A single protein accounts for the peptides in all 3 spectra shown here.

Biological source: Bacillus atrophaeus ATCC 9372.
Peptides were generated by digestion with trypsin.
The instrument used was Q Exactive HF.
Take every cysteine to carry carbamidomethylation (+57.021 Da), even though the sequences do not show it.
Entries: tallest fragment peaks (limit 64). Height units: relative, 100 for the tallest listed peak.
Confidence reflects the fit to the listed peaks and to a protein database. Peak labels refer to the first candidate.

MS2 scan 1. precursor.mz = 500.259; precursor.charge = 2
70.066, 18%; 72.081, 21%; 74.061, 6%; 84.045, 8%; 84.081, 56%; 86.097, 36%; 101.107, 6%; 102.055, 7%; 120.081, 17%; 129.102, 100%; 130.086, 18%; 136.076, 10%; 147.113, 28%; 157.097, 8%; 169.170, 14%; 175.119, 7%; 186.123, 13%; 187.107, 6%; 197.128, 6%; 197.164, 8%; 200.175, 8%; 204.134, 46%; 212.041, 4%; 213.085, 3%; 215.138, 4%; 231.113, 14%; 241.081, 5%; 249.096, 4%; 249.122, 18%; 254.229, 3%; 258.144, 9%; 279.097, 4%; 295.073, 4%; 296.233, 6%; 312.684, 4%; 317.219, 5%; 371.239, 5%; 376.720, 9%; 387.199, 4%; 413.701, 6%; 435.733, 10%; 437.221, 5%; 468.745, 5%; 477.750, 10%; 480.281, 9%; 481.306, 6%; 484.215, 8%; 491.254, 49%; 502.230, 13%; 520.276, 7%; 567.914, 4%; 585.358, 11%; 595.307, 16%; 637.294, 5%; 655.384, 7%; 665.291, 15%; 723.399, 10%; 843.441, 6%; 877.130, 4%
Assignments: 147.11 is y1 +K; 204.13 is y2 +G; 317.22 is y3 +I; 480.28 is y4 +Y; 595.31 is y5 +D; 723.40 is y6 +K; 129.10 is y1-18; 130.09 is y1-17; 186.12 is y2-18; 187.11 is y2-17; 387.20 is b3-18; 502.23 is b4-18; 665.29 is b5-18; 102.06 is a1; 249.12 is a2; 491.25 is precursor-18^2+; 279.10 is DY internal; 520.28 is KDYI internal; 84.05 is Imm-E-18; 84.08 is Imm-K-17; 86.10 is Imm-L/I; 101.11 is Imm-K; 120.08 is Imm-F; 136.08 is Imm-Y
Interpretation: EFKDYIGK, probability 99%

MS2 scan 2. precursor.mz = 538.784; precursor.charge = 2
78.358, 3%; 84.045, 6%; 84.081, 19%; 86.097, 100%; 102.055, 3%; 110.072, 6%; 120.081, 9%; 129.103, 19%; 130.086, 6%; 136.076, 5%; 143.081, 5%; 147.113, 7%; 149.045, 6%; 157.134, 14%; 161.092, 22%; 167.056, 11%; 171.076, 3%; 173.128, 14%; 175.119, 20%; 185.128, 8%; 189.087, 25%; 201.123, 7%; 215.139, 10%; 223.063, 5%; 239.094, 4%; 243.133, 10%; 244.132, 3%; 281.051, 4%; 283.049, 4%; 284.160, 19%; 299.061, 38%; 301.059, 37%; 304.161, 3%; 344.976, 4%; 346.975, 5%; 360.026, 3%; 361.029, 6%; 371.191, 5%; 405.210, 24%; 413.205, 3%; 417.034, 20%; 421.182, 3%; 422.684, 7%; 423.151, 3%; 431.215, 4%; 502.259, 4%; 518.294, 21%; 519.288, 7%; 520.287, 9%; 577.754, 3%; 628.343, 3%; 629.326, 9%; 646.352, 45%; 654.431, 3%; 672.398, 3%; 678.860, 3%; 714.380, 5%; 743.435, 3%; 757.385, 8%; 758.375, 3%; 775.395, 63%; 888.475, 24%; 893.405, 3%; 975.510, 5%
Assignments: 175.12 is y1 +R; 304.16 is y2 +E; 405.21 is y3 +T; 518.29 is y4 +I; 646.35 is y5 +Q; 775.40 is y6 +E; 888.48 is y7 +I; 975.51 is y8 +S; 189.09 is b2 +TS; 431.22 is b4 +IE; 628.34 is y5-18; 629.33 is y5-17; 757.39 is y6-18; 758.38 is y6-17; 171.08 is b2-18; 284.16 is b3-18; 413.21 is b4-18; 161.09 is a2; 173.13 is SI-28 internal; 201.12 is SI internal; 215.14 is IT internal; 243.13 is IE internal; 371.19 is IEQ internal; 84.05 is Imm-E-18; 86.10 is Imm-L/I; 102.06 is Imm-E
Interpretation: TSIEQITER, probability 99%

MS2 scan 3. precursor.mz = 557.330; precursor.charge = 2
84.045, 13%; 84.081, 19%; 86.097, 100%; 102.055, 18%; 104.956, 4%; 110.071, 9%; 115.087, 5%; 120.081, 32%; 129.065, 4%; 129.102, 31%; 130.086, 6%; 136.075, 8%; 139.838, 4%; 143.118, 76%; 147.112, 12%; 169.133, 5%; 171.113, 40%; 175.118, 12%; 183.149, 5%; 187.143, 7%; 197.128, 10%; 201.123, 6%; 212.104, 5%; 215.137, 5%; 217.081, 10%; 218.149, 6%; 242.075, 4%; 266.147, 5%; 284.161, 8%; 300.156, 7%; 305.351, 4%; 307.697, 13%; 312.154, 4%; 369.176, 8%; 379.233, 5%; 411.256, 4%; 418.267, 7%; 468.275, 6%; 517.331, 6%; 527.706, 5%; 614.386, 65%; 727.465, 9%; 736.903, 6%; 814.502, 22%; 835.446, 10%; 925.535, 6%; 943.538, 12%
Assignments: 147.11 is y1 +K; 218.15 is y2 +A; 418.27 is y4 +SL; 517.33 is y5 +V; 614.39 is y6 +P; 307.70 is y6^2+; 727.47 is y7 +L; 814.50 is y8 +S; 943.54 is y9 +E; 171.11 is b2 +GL; 300.16 is b3 +E; 129.10 is y1-18; 130.09 is y1-17; 201.12 is y2-17; 925.54 is y9-18; 369.18 is b4-18; 143.12 is a2; 169.13 is PV-28 internal; 197.13 is PV internal; 217.08 is ES internal; 266.15 is PVS-18 internal; 284.16 is PVS internal; 84.05 is Imm-E-18; 84.08 is Imm-K-17; 86.10 is Imm-L/I; 102.06 is Imm-E
Interpretation: GLESLPVSLAK, probability 99%

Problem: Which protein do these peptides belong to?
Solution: Cytochrome P450 of bacillaene metabolism (BATR1942_06420, A0ABN3ZBQ5).

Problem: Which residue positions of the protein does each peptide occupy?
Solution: TSIEQITER (120-128), EFKDYIGK (192-199), GLESLPVSLAK (395-405).

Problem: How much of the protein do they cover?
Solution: 28 of 413 residues, which is 7%.